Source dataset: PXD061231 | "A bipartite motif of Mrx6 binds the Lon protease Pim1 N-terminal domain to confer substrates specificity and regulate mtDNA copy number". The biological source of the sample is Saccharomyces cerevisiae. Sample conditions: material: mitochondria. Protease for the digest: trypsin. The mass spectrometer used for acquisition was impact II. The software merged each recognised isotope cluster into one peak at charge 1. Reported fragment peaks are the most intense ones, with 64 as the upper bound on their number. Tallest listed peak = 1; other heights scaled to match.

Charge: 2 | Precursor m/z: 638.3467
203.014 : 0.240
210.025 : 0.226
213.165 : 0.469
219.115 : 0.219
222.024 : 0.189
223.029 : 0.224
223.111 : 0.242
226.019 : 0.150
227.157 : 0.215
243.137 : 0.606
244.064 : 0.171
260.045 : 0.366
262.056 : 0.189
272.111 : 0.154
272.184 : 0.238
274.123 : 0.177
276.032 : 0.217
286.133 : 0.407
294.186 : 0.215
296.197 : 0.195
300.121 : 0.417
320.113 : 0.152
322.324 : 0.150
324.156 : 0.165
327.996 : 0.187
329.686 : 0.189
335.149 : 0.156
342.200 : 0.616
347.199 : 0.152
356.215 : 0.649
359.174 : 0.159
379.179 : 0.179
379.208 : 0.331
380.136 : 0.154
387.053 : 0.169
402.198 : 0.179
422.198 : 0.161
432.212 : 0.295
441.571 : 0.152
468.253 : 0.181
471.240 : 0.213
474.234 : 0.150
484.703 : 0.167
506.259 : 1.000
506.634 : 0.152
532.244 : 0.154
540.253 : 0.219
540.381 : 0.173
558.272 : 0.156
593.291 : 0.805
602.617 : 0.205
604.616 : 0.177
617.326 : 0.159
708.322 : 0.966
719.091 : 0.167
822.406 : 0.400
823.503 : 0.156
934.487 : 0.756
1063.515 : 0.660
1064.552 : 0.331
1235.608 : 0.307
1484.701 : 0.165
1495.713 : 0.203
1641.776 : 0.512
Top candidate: VLELLDSPDFK (99%)
Monoisotopic mass: 1274.6758 Da
Precursor error: +2.4 ppm
Bonds covered: 6 of 10
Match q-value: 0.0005
Precursor neutral mass: 1274.679 Da
Residues the ladder does not order: V1-L2, P8-D9, F10-K11
Interpreted peaks: 294.186 -> y2, 506.259 -> y4, 593.291 -> y5, 708.322 -> y6, 934.487 -> y8, 1063.515 -> y9, 342.200 -> b3, 402.198 -> y7-H2O²⁺, 356.215 -> int(LEL), 471.240 -> int(ELLD)